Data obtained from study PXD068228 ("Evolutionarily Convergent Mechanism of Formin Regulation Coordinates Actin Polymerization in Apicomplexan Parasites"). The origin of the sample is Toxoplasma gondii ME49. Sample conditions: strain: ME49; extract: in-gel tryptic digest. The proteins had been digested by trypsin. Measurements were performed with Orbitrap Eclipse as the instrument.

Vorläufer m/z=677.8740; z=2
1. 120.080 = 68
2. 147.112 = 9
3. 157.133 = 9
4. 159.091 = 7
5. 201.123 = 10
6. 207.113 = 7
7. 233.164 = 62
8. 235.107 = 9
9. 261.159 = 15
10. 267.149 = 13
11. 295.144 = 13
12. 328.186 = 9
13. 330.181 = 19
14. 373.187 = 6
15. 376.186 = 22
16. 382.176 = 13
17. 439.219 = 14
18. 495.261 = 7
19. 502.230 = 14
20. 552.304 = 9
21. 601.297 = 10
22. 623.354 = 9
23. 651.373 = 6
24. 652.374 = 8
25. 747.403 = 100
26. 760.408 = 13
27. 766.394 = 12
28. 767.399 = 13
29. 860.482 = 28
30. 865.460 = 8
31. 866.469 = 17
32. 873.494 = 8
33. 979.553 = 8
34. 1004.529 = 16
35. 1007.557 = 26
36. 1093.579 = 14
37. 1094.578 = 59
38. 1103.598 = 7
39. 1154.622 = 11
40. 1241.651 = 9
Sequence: LSFFLPFQEVK
How sure: very high
Molecular formula: C68H99N13O16
Precursor error: +0.1 ppm
Share of listed intensity explained: 46%
Bonds covered: 6 of 10
Neutral mass: 1353.733 Da
Explained peaks:
120.080  immonium F
147.112  y1
201.123  b2
330.181  b3-H2O
373.187  internal PFQ
382.176  internal SFF
495.261  b4
502.230  internal PFQE
601.297  internal PFQEV
747.403  y6
860.482  y7
1007.557  y8
1154.622  y9
1241.651  y10